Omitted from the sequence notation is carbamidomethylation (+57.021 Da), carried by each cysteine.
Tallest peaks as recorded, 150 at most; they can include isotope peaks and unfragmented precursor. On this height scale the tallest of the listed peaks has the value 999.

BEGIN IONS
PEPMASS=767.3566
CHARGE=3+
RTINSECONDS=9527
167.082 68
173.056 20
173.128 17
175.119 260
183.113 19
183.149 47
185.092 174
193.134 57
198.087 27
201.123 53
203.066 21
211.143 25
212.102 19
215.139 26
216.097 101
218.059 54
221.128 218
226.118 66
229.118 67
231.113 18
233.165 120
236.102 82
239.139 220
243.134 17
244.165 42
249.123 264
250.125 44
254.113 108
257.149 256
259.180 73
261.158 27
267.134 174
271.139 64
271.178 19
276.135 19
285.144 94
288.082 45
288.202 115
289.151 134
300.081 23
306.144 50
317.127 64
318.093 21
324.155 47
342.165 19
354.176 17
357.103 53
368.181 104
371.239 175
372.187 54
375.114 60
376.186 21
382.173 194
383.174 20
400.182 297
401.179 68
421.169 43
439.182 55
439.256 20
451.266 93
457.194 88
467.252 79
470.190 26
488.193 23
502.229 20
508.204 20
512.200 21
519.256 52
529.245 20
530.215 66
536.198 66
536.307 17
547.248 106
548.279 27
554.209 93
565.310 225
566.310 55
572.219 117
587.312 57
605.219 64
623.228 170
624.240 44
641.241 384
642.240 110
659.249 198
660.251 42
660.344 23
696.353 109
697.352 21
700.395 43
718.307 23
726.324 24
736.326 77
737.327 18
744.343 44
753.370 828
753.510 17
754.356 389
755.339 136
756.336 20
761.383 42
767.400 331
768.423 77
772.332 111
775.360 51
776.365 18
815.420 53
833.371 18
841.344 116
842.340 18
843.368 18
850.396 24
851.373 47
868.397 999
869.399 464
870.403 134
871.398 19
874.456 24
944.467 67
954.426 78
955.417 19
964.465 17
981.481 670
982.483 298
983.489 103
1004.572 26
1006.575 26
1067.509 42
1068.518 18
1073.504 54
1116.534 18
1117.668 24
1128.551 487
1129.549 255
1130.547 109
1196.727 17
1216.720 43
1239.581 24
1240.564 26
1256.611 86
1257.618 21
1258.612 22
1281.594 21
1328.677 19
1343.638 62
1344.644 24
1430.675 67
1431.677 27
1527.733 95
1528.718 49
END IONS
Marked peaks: 175.119 y1, 288.202 y2, 451.266 y3, 565.310 y4, 696.353 y5, 753.370 y6, 868.397 y7, 981.481 y8, 1128.551 y9, 1256.611 y10, 1343.638 y11, 1430.675 y12, 1527.733 y13, 173.056 b1, 271.178 y2-NH3, 548.279 y4-NH3, 850.396 y7-H2O, 851.373 y7-NH3, 964.465 y8-NH3, 1239.581 y10-NH3, 288.082 int(GDD), 300.081 int(DDS-H2O), 318.093 int(DDS), 375.114 int(GDDS), 376.186 int(FLD), 400.182 int(PSSQ), 547.248 int(PSSQF), 566.310 y4 isotope, 697.352 y5 isotope, 869.399 y7 isotope, 870.403 y7 2nd isotope, 982.483 y8 isotope, 983.489 y8 2nd isotope, 1129.549 y9 isotope, 1130.547 y9 2nd isotope, 1257.618 y10 isotope, 1258.612 y10 2nd isotope, 1344.644 y11 isotope, 1431.677 y12 isotope
Suggested sequence: (carb)-ELGDDSLPSSQFLDGMNYLR (leaning)
Neutral mass: 2299.048 Da

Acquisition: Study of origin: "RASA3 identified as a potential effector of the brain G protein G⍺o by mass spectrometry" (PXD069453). Taxon: Mus musculus. Recorded for this sample: material: whole brain lysate immunoprecipitate; treatment: control IgG IP; extract: gel plug in-gel tryptic digest. Protease used: trypsin. Mass spectrometer: Q Exactive Plus. Fragmentation method: HCD.